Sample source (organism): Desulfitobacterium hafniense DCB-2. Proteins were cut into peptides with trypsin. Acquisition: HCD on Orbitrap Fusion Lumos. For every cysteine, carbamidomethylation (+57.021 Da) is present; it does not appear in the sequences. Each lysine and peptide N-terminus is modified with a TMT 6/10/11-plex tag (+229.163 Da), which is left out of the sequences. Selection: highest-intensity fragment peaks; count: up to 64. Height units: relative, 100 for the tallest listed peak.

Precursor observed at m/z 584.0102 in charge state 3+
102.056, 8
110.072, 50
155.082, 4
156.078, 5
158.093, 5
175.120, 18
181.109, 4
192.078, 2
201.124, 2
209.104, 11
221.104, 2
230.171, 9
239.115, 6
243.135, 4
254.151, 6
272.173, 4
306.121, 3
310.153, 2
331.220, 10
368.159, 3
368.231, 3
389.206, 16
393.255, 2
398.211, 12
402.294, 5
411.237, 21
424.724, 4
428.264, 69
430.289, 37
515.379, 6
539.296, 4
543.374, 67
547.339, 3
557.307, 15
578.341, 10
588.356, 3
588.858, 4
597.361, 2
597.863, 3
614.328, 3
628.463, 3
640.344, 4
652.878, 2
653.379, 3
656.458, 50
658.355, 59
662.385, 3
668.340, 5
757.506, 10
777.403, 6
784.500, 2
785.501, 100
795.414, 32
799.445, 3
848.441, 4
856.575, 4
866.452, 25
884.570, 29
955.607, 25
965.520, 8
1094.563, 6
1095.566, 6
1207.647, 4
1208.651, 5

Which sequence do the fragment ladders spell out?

The precursor at m/z 584.0102 with charge 3+ has a neutral mass of 1749.009 Da.

Starting from water plus a proton (19.018), the y series reads from the C-terminus:
y1 175.120: +156.102 = R
y 428.264: +253.144 = a gap that fits P + R (order open)
y 557.307: +129.043 = E
y 658.355: +101.048 = T
y 795.414: +137.059 = H
y 866.452: +71.038 = A
y 965.520: +99.068 = V
y 1094.563: +129.043 = E
y 1207.647: +113.084 = L/I
Final y -> MH+: 542.37 = an unassigned stretch

We read the b series from the N-terminus, starting from a proton (1.007):
b1 331.220: +330.213 = T with the terminal +229.16
b2 430.289: +99.069 = V
b3 543.374: +113.085 = L/I
b4 656.458: +113.084 = L/I
b5 785.501: +129.043 = E
b6 884.570: +99.069 = V
b7 955.607: +71.037 = A

What the steps support is TVLLEVAHTE<253.144>R; they leave the rest open. Each L may be isoleucine.

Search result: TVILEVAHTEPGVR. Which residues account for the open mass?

253.144 Da is PGV, whose residues add up to 253.143.
Peptide mass: 1748.999 Da (calculated).

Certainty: very strong
Assignments: {"102.056": "immonium E", "110.072": "immonium H", "155.082": "int(PG)", "158.093": "y1-NH3", "175.120": "y1", "181.109": "int(AH-CO)", "209.104": "int(AH)", "221.104": "int(HT-H2O)", "230.171": "intact tag", "239.115": "int(HT)", "243.135": "int(LE)", "254.151": "int(PGV)", "310.153": "int(AHT)", "331.220": "b1", "368.159": "int(HTE)", "389.206": "y7-H2O++", "398.211": "y7++", "402.294": "a2", "411.237": "y4-NH3", "424.724": "y8-H2O++", "428.264": "y4", "430.289": "b2", "515.379": "a3", "539.296": "y5-H2O", "543.374": "b3", "557.307": "y5", "588.356": "b9-H2O++", "588.858": "b9-H2O++ 13C", "597.361": "b9++", "597.863": "b9++ 13C", "628.463": "a4", "640.344": "y6-H2O", "652.878": "b10-H2O++", "653.379": "b10-H2O++ 13C", "656.458": "b4", "658.355": "y6", "757.506": "a5", "777.403": "y7-H2O", "785.501": "b5", "795.414": "y7", "848.441": "y8-H2O", "856.575": "a6", "866.452": "y8", "884.570": "b6", "955.607": "b7", "965.520": "y9", "1094.563": "y10", "1095.566": "y10 13C", "1207.647": "y11", "1208.651": "y11 13C"}